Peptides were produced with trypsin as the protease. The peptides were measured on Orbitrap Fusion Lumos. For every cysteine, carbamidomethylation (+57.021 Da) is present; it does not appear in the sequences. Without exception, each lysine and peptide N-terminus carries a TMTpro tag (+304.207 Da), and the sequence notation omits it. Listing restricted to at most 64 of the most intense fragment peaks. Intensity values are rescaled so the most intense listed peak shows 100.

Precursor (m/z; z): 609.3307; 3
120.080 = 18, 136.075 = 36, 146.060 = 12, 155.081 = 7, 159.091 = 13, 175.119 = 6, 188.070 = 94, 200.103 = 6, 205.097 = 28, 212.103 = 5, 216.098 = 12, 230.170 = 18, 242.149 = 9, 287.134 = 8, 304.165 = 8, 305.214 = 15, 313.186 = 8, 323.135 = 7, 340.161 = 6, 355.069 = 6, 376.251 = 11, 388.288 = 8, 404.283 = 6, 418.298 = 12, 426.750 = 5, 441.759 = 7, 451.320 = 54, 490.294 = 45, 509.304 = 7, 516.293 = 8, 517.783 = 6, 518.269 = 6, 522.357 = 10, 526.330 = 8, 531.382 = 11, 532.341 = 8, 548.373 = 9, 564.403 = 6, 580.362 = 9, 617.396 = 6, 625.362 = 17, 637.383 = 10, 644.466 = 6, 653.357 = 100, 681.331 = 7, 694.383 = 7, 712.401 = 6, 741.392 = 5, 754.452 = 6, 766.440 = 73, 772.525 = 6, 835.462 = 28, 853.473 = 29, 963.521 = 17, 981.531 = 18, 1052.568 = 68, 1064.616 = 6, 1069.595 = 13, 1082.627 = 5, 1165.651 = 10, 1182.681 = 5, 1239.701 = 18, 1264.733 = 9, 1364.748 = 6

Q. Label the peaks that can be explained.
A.
m/z 136.075: immonium Y
m/z 159.091: immonium W
m/z 200.103: internal QA
m/z 205.097: y(1)
m/z 216.098: internal SQ
m/z 242.149: internal LQ
m/z 287.134: internal SQA
m/z 304.165: y(2)
m/z 305.214: intact tag
m/z 313.186: internal QAL
m/z 376.251: b(1)
m/z 490.294: b(2)
m/z 625.362: a(3)
m/z 653.357: b(3)
m/z 766.440: b(4)
m/z 835.462: b(5)-H2O
m/z 853.473: b(5)
m/z 963.521: b(6)-H2O
m/z 981.531: b(6)
m/z 1052.568: b(7)
m/z 1165.651: b(8)
m/z 1364.748: b(10)

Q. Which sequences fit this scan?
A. ANYLSQALQAGTVW - very high, 99%

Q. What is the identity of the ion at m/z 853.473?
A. The peak at m/z 853.473 is the ion b(5), which here means the first 5 residues (ANYLS), charge 1+.

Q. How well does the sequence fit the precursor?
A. theoretical_mz=609.3304; error=+0.4 ppm.

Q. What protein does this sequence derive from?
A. Aldehyde dehydrogenase, mitochondrial (Aldh2, P47738), residues 458 to 471.